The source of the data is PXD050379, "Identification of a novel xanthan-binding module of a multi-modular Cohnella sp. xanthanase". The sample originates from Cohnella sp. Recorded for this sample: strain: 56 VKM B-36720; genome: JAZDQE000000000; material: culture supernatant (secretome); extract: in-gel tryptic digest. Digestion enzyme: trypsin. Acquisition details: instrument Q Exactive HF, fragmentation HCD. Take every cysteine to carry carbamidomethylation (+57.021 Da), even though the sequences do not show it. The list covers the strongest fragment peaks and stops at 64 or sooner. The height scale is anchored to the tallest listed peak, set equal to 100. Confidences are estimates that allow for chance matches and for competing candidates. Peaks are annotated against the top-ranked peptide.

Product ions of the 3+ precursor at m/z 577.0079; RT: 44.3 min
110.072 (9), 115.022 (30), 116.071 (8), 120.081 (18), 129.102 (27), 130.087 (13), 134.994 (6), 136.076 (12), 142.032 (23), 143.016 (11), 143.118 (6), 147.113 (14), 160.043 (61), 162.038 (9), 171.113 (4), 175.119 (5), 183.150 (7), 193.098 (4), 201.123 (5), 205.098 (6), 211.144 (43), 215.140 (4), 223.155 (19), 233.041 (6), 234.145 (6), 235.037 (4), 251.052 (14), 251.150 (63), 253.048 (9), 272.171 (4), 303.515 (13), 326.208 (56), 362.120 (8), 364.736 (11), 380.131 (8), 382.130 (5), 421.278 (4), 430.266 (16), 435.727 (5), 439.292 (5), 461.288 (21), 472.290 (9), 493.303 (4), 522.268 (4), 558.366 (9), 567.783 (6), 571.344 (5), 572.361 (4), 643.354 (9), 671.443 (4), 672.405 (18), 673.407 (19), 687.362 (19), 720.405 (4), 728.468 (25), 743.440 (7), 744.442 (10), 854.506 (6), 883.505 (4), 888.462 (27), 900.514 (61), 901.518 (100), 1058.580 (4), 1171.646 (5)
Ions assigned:
immonium F: 120.081
y1-H2O: 129.102
y1-NH3: 130.087
y1: 147.113
y2: 234.145
y7++: 364.736
y8++: 421.278
y4: 430.266
b8-H2O++: 435.727
y10++: 493.303
y5: 558.366
b5: 643.354
y6: 671.443
y7: 728.468
b8: 888.462
b11: 1171.646
Leading candidate: IRFPETSGIGIKPVSK
How sure: near certain
PTMs: none; Elemental formula: C79H133N21O22; Error: +4.9 ppm; From protein: Isocitrate dehydrogenase [NADP] (icd, A0ABT6TD27)